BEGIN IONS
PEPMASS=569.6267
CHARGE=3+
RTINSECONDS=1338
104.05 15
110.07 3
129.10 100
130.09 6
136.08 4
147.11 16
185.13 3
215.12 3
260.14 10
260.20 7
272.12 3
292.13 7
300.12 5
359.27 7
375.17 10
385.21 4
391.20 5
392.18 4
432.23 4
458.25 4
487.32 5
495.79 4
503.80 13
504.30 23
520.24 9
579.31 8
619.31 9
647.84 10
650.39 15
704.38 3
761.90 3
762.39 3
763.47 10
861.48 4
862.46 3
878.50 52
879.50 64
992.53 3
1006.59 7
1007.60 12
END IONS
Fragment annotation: y7^2 (458.25), y9^2 +IE (579.31), y10^2 +H (647.84), y11^2 +I (704.38), y12^2 +D (761.90), b3 +[Delta:H(2)C(2)]-ASD (300.12), a3 (272.12), immonium M (104.05), immonium H (110.07)
Peptide call: [Delta:H(2)C(2)]-ASDIHIEPMENRLR
Probability correct: 35%
Alternatives: n/a
Observed mass: 1705.858 Da

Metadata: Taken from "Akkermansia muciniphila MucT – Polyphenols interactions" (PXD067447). Biological source: Akkermansia muciniphila ATCC BAA-835. Conditions of this sample: strain: MucT (ATCC BAA-835); material: cells; medium: basal medium; treatment: vehicle control; time: 21 h. Protease: trypsin. Fragmentation by HCD; spectra measured on Orbitrap Exploris 480.